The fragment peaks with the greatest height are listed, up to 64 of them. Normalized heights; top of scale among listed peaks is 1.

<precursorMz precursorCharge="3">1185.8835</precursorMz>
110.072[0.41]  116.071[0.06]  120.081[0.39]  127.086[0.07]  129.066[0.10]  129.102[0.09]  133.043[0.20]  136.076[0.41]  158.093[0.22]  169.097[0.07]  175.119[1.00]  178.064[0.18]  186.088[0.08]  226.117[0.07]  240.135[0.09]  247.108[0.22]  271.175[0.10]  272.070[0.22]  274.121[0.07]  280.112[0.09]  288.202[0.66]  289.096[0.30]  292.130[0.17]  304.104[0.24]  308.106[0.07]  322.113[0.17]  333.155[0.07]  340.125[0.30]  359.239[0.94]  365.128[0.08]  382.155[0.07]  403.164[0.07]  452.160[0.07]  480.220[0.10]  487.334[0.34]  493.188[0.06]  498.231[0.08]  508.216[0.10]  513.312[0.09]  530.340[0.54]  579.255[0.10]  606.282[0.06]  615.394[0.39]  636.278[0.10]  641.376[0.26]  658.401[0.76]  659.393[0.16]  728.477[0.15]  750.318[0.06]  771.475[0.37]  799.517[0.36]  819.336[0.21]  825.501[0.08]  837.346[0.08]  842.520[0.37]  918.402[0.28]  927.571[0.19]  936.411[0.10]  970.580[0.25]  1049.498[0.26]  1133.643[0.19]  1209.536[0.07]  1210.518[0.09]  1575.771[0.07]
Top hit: DSHPAAGGGSVLC(+57.02)FGQC(+57.02)QYTAEEYQAIQK(+43.01)ALR (90%)
Backbone bonds with an ion: 18 of 31
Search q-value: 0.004
From protein: DNA repair protein RAD52 homolog (RAD52, P43351)
Protein positions: 13-44
Species: Homo sapiens
Measured neutral mass: 3554.629 Da
Order not fixed by the main ion series: D1-H3, P4-A5, F14-E23
Ions assigned: 110.072 -> imm H, 120.081 -> imm F, 129.066 -> int(AG), 133.043 -> imm C(cam), 136.076 -> imm Y, 158.093 -> y1-NH3, 169.097 -> int(PA), 175.119 -> y1, 186.088 -> int(GQ), 240.135 -> int(PAA), 271.175 -> y2-NH3, 274.121 -> int(LC(+57.02)), 280.112 -> int(C(+57.02)F-CO), 288.202 -> y2, 289.096 -> int(QC(+57.02)), 292.130 -> int(QY), 308.106 -> int(C(+57.02)F), 322.113 -> b3-H2O, 333.155 -> int(FGQ), 340.125 -> b3, 359.239 -> y3, 365.128 -> int(C(+57.02)FG), 452.160 -> int(C(+57.02)QY), 480.220 -> a5, 493.188 -> int(C(+57.02)FGQ), 508.216 -> b5, 513.312 -> y4-NH3, 530.340 -> y4, 579.255 -> b6, 636.278 -> b7, 641.376 -> y5-NH3, 658.401 -> y5, 750.318 -> b9, 771.475 -> y6, 819.336 -> b10-H2O, 825.501 -> y7-NH3, 837.346 -> b10, 842.520 -> y7, 918.402 -> b11-H2O, 936.411 -> b11, 970.580 -> y8, 1049.498 -> b12, 1133.643 -> y9, 1209.536 -> b13

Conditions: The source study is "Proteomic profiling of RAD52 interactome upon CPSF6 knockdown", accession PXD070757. Origin (species): Homo sapiens. Sample details: strain: HEK293T; material: cells; genotype: control shRNA; treatment: RAD52-FLAG bait; extract: anti-FLAG immunoprecipitation. Enzyme used for proteolysis: trypsin. Spectra were acquired by HCD fragmentation; the instrument was Q Exactive.